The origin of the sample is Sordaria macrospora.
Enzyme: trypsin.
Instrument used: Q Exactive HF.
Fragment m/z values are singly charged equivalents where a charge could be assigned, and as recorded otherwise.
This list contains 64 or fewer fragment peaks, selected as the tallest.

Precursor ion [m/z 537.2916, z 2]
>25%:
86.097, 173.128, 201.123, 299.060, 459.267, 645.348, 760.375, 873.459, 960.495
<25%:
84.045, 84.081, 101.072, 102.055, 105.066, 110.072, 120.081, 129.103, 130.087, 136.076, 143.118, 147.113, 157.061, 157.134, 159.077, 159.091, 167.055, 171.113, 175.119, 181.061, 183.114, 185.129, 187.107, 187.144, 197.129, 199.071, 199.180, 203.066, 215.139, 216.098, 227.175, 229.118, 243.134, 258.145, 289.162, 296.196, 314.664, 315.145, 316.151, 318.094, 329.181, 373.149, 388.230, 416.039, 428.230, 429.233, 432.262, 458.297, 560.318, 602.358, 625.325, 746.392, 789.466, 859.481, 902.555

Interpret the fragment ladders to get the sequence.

Precursor: m/z 537.2916; charge: 2+; neutral mass: 1072.569 Da.

y fragments, read from the C-terminus, starting with one water and one proton (19.018):
y1 175.119: +156.101 = R
y2 289.162: +114.043 = N
y3 388.230: +99.068 = V
y4 459.267: +71.037 = A
y5 645.348: +186.081 = W
y6 760.375: +115.027 = D
y7 873.459: +113.084 = L/I
y8 960.495: +87.036 = S
End of the y ladder to MH+: 113.08 = L/I

With a proton (1.007) as the starting point, the b ladder from the N-terminus reads:
b2 201.123: +200.116 = tentatively L/I + S, or T + V, order unknown
b4 429.233: +228.110 = tentatively D + L/I, or E + V, or M + P, order unknown

So the match is LSLDWAVNR, and its mass works out to 1072.567 Da. The ladders do not distinguish L from I.

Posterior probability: 0.99
Peak assignments: imm. L/I 86.097, AV-28 internal 143.118, imm. W 159.091, AV internal 171.113, a2 173.128, y1 175.119, b2-18 183.114, b2 201.123, LD internal 229.118, y2 289.162, b3-18 296.196, y5-17^2+ 314.664, SLD internal 316.151, DWA internal 373.149, y3 388.230, y7-18^2+ 428.230, b4 429.233, y4 459.267, y5 645.348, y6 760.375, y7 873.459, y8 960.495